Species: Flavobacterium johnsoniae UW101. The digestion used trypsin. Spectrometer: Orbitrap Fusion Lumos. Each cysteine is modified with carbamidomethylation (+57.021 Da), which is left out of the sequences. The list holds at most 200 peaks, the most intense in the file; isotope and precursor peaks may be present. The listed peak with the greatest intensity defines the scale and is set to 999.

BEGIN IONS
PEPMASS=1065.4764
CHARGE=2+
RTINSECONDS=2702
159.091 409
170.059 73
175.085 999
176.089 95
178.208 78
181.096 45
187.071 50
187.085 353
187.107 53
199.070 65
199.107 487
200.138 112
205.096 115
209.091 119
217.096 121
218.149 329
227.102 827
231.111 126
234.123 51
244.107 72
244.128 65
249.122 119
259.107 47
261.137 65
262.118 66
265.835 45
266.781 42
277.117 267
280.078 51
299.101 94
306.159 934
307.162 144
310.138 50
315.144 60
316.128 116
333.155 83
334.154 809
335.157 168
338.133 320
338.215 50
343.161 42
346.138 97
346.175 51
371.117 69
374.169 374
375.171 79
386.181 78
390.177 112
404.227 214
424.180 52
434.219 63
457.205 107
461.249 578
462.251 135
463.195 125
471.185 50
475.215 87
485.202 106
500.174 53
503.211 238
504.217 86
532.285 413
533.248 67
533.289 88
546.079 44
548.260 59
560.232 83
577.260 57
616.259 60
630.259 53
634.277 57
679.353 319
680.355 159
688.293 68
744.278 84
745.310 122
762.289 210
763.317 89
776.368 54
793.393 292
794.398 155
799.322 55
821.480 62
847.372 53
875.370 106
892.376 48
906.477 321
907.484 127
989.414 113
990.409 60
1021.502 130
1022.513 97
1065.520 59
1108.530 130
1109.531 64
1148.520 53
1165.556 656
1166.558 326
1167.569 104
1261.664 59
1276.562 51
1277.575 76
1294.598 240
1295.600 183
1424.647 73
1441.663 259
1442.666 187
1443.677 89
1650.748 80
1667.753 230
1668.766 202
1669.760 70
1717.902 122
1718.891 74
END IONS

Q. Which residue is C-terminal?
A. Lysine, symbol K.

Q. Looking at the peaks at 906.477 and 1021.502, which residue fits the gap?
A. Gap 115.025: aspartate (D), residue mass 115.027.

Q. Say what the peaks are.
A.
ion	m/z
a2	306.159
int(EP)	227.102
b2	334.154
y11	1165.556
y4	461.249
int(EP-CO)	199.107
y5	532.285
imm W	159.091
int(PEF)	374.169
y2	218.149
y11 iso1	1166.558
y8	906.477
y6	679.353
y7	793.393
int(EF)	277.117
y13	1441.663
y12	1294.598
int(EPEF)	503.211
y15	1667.753
y3	404.227
y15 iso1	1668.766
y13 iso1	1442.666
y12 iso1	1295.600
b2 iso1	335.157
y6 iso1	680.355
y7 iso1	794.398
a2 iso1	307.162
y4 iso1	462.251
y9	1021.502
y10	1108.530
y8 iso1	907.484
b3	463.195
int(EF-CO)	249.122
int(EP-H2O)	209.091
int(WE)	316.128
y2-H2O	200.138
int(NFAG)	390.177
y11 iso2	1167.569
y9 iso1	1022.513
y13 iso2	1443.677
y5 iso1	533.289
int(EPEF) iso1	504.217
int(PEFEG)	560.232
int(NFA)	333.155
y15-NH3	1650.748
int(PEF) iso1	375.171
int(AGWA)	386.181
y12-NH3	1277.575
y13-NH3	1424.647
int(GW)	244.107
y15 iso2	1669.760
int(NF)	262.118
y10 iso1	1109.531
int(AGW)	315.144
y7-NH3	776.368
y11-NH3	1148.520
int(NF-CO)	234.123
int(EG)	187.071
int(EF-H2O)	259.107
int(DLN)	343.161

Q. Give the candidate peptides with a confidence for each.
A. FWEPEFEGSDLNFAGWAK, 99%